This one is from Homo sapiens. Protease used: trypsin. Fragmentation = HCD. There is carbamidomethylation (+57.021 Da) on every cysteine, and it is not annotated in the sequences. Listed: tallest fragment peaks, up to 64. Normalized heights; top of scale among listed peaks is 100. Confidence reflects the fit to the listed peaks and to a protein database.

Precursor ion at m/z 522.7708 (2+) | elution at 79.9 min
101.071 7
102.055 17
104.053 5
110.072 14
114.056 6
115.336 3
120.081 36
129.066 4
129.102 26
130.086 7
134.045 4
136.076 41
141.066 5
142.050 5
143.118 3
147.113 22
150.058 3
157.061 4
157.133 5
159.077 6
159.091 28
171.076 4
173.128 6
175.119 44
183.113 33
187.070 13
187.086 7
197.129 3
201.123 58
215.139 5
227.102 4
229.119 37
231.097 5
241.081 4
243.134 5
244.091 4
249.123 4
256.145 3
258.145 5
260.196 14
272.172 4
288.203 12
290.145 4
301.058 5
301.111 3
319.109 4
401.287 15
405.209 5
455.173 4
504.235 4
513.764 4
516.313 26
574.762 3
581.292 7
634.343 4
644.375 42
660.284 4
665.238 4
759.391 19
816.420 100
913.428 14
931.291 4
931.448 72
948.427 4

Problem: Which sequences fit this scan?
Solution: LDGN(+0.98)QDLIR
ID confidence: 0.98
Other possibilities: nothing close

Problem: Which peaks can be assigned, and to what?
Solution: [(175.119, "y1"), (288.203, "y2"), (401.287, "y3"), (516.313, "y4"), (644.375, "y5"), (759.391, "y6"), (816.420, "y7"), (931.448, "y8"), (229.119, "b2"), (913.428, "y8-H2O"), (201.123, "a2"), (258.145, "a3"), (513.764, "p-H2O++"), (244.091, "internal N(+0.98)Q"), (101.071, "imm. Q")]

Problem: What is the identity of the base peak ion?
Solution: You are looking at y7 at m/z 816.420, which corresponds to the last 7 residues (GNQDLIR), charge 1+.

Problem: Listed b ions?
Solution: b2.

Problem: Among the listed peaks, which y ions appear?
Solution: y1, y2, y3, y4, y5, y6, y7 and y8.

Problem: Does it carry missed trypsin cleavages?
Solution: None present.